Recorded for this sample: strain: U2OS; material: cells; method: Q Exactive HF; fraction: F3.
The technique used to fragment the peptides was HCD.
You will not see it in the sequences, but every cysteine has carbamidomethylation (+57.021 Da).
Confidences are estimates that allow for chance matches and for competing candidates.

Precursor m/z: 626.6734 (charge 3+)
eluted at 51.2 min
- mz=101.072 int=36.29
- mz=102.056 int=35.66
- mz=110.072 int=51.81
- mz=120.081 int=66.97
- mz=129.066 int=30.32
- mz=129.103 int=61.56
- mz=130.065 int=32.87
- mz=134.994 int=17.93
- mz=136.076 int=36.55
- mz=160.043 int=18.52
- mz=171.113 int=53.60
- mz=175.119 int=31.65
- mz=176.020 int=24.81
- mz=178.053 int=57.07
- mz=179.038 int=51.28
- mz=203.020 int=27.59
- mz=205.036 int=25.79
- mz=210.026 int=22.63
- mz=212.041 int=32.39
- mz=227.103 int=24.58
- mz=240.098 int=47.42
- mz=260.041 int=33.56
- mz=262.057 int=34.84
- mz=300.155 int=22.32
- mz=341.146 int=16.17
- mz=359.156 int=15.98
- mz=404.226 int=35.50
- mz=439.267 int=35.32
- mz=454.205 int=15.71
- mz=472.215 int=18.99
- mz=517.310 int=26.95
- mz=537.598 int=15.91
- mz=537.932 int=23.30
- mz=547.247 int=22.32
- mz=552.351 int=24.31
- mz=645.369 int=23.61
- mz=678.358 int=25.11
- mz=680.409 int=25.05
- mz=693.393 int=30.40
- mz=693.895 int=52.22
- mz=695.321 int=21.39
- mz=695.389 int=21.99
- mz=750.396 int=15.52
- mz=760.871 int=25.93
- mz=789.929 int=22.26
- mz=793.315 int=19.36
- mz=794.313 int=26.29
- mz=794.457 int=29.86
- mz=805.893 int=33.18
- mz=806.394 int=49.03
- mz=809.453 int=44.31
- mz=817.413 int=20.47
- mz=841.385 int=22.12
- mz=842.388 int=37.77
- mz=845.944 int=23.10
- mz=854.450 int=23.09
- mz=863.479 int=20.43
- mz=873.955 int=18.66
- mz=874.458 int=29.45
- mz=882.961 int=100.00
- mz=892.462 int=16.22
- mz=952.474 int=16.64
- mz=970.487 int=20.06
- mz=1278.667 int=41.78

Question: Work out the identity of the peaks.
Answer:
439.267 → y4
552.351 → y5 +I
680.409 → y6 +Q
809.453 → y7 +E
1278.667 → y12
789.929 → y15++ +ATK
854.450 → y16++ +E
882.961 → y17++ +G
171.113 → b2 +IG
300.155 → b3 +E
970.487 → b10
817.413 → b16++
873.955 → b17++ +I
845.944 → y16-NH3++
952.474 → b10-H2O
359.156 → GEAT internal
101.072 → imm Q
102.056 → imm E
110.072 → imm H
874.458 → b17++ isotope

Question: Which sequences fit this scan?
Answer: IGEATKPDGTVEQIGHIL, 0.99

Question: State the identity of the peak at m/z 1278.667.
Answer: The peak at m/z 1278.667 is the ion y12, which here means the last 12 residues (PDGTVEQIGHIL), charge 1+.